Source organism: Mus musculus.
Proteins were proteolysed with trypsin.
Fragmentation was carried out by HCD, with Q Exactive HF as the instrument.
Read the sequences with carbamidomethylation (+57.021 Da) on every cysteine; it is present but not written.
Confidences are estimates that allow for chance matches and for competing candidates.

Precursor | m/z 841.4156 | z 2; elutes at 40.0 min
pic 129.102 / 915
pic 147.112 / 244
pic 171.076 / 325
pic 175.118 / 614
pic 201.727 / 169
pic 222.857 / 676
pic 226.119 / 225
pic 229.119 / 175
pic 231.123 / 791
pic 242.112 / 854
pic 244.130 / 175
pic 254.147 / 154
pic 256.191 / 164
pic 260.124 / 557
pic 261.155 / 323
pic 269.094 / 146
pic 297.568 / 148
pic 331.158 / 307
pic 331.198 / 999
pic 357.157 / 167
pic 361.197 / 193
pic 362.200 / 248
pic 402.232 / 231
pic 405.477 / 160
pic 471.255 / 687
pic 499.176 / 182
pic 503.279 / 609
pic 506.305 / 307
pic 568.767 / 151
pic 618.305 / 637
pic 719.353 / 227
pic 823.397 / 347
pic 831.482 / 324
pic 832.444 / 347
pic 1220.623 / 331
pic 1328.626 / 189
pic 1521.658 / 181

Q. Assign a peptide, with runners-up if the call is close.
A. STAAMTSTVLTN[Deamidated]TAPSK
Match confidence: 99%

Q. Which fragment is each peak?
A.
| m/z | ion |
|---|---|
| 129.102 | y1-H2O |
| 147.112 | y1 |
| 171.076 | b2-H2O |
| 226.119 | int TAA-H2O |
| 242.112 | b3-H2O |
| 244.130 | int TAA |
| 260.124 | b3 |
| 331.158 | b4 |
| 331.198 | y3 |
| 402.232 | y4 |
| 503.279 | y5 |
| 618.305 | y6 |
| 719.353 | y7 |
| 832.444 | y8 |
| 1220.623 | y12 |

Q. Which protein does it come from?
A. Mitochondrial antiviral-signaling protein (Mavs, Q8VCF0), residues 309 to 325.